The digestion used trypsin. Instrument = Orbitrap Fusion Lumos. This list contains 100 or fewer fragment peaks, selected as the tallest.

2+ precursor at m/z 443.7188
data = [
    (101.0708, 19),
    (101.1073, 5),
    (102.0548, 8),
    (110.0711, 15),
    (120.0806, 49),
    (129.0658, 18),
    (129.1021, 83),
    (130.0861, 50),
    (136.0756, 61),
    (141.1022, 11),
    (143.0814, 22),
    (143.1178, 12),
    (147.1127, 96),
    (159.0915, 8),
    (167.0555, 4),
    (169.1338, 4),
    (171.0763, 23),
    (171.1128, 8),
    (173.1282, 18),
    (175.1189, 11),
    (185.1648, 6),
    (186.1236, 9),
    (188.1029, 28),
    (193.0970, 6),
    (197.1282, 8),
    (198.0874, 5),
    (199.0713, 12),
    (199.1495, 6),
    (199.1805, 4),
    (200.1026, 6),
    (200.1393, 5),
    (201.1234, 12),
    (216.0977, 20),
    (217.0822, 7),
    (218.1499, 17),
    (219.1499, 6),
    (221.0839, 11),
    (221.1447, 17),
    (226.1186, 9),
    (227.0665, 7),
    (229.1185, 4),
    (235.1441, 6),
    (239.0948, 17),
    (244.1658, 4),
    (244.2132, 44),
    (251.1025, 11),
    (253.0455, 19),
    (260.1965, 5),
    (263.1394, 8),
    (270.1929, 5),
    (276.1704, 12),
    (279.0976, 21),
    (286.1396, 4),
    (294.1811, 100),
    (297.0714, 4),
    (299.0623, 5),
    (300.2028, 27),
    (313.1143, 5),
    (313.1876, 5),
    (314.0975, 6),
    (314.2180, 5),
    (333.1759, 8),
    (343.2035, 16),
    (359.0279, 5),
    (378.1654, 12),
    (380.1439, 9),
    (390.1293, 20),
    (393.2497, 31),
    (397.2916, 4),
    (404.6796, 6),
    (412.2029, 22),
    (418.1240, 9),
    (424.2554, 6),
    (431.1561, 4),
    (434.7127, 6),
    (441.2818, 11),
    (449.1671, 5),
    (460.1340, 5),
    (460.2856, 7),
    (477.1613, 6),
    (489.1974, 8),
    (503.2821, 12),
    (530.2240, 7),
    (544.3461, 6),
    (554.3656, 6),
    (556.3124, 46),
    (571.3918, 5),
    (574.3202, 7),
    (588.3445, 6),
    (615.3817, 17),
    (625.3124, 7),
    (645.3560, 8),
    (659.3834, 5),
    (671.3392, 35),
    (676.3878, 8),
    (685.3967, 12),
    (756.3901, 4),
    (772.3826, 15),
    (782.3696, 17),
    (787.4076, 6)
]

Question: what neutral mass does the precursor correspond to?
885.423 Da, from (m/z − 1.00728) × 2.

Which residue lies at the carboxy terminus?
K, that is, lysine.

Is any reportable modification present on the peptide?
No.

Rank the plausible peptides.
NTDYVFK - confident

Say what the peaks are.
101.1073 is imm(K), 120.0806 is imm(F), 129.1021 is y1-H2O, 130.0861 is y1-NH3, 136.0756 is imm(Y), 147.1127 is y1, 188.1029 is a2, 198.0874 is b2-H2O, 199.0713 is b2-NH3, 216.0977 is b2, 276.1704 is y2-H2O, 294.1811 is y2, 313.1143 is b3-H2O, 314.0975 is b3-NH3, 378.1654 is int DYV, 380.1439 is int TDY, 393.2497 is y3, 434.7127 is precursor-H2O 2+, 477.1613 is b4-NH3, 556.3124 is y4, 671.3392 is y5, 772.3826 is y6
Probable co-eluting peptide: KLAQLQAAGIDAK, 3+, precursor 442.93. Ions: 218.1499 is y2, 333.1759 is y3, 441.2818 is b4, 503.2821 is y5, 554.3656 is b5, 574.3202 is y6, 645.3560 is y7